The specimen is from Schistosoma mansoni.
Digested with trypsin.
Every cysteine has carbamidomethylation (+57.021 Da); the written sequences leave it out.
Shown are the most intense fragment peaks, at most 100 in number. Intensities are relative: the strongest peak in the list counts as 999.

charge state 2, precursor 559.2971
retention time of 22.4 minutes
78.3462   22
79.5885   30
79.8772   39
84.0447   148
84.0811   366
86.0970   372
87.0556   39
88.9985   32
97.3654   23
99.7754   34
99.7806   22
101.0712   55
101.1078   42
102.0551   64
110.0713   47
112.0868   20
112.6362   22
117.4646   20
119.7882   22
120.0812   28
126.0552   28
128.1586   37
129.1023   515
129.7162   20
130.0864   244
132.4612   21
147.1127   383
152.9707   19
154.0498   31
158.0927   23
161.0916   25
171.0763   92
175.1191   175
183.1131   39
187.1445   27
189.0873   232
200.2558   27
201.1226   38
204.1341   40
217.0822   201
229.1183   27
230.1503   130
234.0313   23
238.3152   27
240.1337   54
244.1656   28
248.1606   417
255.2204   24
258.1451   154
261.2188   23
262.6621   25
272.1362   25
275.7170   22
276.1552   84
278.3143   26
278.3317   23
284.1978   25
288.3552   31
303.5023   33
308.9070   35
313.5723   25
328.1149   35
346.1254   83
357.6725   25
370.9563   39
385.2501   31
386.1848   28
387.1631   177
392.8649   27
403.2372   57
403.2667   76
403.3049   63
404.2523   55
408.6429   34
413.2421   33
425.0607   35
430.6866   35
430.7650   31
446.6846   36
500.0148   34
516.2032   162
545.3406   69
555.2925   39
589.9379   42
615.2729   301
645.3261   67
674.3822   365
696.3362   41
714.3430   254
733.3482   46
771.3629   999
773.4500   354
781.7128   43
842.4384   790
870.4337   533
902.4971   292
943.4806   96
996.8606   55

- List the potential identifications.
  1) RDDEVVGVTK | 0.99

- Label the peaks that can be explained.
  84.0447 immonium E-H2O | 84.0811 immonium K-NH3 | 101.1078 immonium K | 102.0551 immonium E | 112.0868 immonium R-NH3 | 129.1023 y1-H2O | 130.0864 y1-NH3 | 147.1127 y1 | 230.1503 y2-H2O | 240.1337 int(GVT-H2O) | 248.1606 y2 | 258.1451 int(GVT) | 272.1362 b2 | 357.6725 b6++ | 386.1848 b7++ | 387.1631 b3 | 404.2523 y4 | 516.2032 b4 | 615.2729 b5 | 696.3362 b6-H2O | 714.3430 b6 | 771.3629 b7 | 842.4384 a8 | 870.4337 b8 | 943.4806 y9-H2O
Probably co-isolated: SEEVEELKR/2 at m/z 559.79, with 175.1191 y1 | 217.0822 b2 | 346.1254 b3 | 545.3406 y4 | 674.3822 y5 | 773.4500 y6 | 902.4971 y7